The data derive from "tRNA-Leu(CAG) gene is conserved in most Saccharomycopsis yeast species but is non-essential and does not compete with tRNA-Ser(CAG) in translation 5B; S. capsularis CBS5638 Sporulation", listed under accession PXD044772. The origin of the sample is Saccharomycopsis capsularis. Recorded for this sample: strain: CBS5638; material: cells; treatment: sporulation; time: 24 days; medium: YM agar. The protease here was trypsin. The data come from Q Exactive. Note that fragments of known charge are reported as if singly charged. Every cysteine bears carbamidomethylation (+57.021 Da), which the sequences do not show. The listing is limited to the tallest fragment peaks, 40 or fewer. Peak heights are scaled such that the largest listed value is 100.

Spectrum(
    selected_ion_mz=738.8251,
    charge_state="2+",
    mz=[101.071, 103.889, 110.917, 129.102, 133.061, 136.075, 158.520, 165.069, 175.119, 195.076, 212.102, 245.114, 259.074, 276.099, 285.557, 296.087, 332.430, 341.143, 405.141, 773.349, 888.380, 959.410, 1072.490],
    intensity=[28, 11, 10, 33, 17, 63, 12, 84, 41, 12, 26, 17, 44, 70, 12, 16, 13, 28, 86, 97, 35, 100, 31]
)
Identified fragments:
| m/z | ion |
|---|---|
| 175.119 | y1 |
| 773.349 | y6 |
| 888.380 | y7 |
| 959.410 | y8 |
| 1072.490 | y9 |
| 276.099 | b2 |
| 405.141 | b3 |
| 212.102 | b2-CH4SO |
| 259.074 | b2-NH3 |
| 341.143 | b3-CH4SO |
| 101.071 | imm. Q |
| 136.075 | imm. Y |
Candidate sequences:
1) M(+15.99)QEIADGTYNYR, secure
PTMs: oxidation on M1
Calculated monoisotopic mass: 1475.6351 Da
Mass error: +0.4 ppm
Matched intensity: 73%
Cleavages seen: 6 of 11
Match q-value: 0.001
Protein: Ent3 protein (DASC09_011480, A0AAV5QI43)
Observed mass: 1475.636 Da
Order not shown by the fragments: M1-Q2, G7-Y11